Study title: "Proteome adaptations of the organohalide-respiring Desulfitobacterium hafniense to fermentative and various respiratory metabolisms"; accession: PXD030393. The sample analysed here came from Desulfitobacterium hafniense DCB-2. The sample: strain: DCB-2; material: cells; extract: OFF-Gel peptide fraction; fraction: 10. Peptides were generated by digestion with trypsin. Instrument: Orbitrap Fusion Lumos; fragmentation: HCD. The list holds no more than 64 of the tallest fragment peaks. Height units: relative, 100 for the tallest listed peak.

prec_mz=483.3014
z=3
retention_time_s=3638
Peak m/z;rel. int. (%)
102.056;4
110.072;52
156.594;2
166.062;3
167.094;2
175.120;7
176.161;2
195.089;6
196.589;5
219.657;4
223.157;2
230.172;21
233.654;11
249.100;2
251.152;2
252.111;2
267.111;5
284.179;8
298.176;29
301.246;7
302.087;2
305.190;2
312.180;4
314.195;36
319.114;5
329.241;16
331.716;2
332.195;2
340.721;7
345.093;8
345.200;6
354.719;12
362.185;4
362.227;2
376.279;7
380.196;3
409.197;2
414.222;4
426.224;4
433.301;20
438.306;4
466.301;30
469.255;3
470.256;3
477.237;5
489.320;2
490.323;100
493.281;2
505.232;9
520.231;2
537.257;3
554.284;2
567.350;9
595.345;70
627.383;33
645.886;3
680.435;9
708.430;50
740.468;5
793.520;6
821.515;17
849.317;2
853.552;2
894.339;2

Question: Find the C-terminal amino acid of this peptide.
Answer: Residue: lysine (K).

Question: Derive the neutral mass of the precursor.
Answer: Applying (m/z − 1.00728) × 3 yields 1446.882 Da.

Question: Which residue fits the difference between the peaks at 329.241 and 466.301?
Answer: Subtraction gives 137.060, which matches the residue mass of histidine (H) (137.059).

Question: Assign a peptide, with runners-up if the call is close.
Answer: [TMT6plex]-VHELIHGGK[TMT6plex]
Confidence: confident
Could also be: none

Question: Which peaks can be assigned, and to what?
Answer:
376.279	y1
433.301	y2
490.323	y3
627.383	y4
314.195	y4++
740.468	y5
853.552	y6
329.241	b1
466.301	b2
233.654	b2++
595.345	b3
298.176	b3++
708.430	b4
354.719	b4++
821.515	b5
362.227	y5-NH3++
301.246	a1
438.306	a2
567.350	a3
680.435	a4
793.520	a5
167.094	internal HG-CO
195.089	internal HG
223.157	internal IH-CO
249.100	internal HE-H2O
251.152	internal IH
252.111	internal HGG
267.111	internal HE
362.185	internal HEL-H2O
380.196	internal HEL
493.281	internal HELI
102.056	imm. E
110.072	imm. H
230.172	cleaved tag